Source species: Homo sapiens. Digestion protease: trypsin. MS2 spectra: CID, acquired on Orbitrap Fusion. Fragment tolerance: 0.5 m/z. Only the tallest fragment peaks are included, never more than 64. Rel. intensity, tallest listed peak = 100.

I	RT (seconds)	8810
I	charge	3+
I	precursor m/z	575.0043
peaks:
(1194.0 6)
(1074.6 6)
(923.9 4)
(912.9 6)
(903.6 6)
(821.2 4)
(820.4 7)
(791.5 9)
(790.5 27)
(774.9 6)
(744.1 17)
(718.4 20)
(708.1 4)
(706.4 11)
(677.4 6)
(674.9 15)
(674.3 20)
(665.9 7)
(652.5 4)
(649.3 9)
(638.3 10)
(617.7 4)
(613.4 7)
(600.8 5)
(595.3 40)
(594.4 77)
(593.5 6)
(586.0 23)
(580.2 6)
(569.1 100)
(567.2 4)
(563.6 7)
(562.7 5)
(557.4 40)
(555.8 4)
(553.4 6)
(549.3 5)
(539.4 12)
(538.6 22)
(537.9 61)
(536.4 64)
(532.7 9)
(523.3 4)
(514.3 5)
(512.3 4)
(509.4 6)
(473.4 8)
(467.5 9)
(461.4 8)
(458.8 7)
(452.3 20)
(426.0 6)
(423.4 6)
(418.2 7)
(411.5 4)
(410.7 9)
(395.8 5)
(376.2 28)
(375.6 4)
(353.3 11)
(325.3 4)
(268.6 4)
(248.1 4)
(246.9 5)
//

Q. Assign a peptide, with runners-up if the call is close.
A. [TMT6plex]-ATAFGILNGLC[Carbamidomethyl]K[TMT6plex] (very strong)

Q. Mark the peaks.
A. 569.1 p-18^3+, 594.4 b10^2+, 536.4 y2, 537.9 b9^2+, 376.2 y1, 790.5 b6, 452.3 b7^2+, 674.3 b11^2+, 706.4 y4, 467.5 y6^2+, 649.3 y3, 410.7 y5^2+, 791.5 b6 isotope, 473.4 b3, 820.4 y5, 509.4 b8^2+, 1074.6 b9, 903.6 b7, 677.4 b5, 395.8 b6^2+, 268.6 y2^2+, 325.3 y3^2+

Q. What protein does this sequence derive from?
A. Synaptic vesicle glycoprotein 2B (SV2B, Q7L1I2), residues 624 to 635.

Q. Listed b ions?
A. b3, b5, b6, b7, b8, b9, b10 and b11.

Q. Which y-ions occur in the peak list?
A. y1, y2, y3, y4, y5 and y6.

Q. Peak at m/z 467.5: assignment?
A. mz=467.5; ion=y6^2+; description=the last 6 residues (LNGLCK), charge 2+